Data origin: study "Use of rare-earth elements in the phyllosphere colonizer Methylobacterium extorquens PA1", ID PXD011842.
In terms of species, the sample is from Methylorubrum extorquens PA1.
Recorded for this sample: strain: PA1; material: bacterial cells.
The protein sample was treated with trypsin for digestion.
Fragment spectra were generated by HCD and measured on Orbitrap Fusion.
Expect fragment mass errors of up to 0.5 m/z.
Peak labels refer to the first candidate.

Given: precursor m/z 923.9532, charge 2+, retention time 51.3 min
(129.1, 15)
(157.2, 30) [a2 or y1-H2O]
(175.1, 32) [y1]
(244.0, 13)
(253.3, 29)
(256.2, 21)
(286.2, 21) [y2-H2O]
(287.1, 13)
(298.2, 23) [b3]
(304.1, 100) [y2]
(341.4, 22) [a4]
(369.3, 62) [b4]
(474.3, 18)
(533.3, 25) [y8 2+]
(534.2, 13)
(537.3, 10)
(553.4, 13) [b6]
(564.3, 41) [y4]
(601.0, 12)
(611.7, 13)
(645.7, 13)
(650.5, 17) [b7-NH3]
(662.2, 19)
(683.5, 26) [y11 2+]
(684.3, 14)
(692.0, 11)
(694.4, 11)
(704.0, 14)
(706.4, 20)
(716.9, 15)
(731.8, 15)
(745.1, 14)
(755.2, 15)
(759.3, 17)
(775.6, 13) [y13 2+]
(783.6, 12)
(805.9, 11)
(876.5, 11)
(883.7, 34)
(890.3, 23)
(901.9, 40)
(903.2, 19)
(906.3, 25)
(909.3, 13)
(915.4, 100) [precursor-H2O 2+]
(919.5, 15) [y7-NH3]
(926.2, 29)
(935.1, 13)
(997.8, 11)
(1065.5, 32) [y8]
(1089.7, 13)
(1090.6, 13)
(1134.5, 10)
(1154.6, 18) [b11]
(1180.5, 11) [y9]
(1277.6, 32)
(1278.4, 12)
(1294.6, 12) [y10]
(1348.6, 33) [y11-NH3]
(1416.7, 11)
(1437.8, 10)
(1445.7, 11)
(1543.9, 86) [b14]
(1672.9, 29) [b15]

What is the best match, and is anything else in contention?
  ALLAIANDESREMEER [almost certain, 99%]

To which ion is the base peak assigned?
m/z 304.1 corresponds to y2, i.e. the last 2 residues (ER), charge 1+.

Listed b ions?
b3, b4, b6, b11, b14 and b15.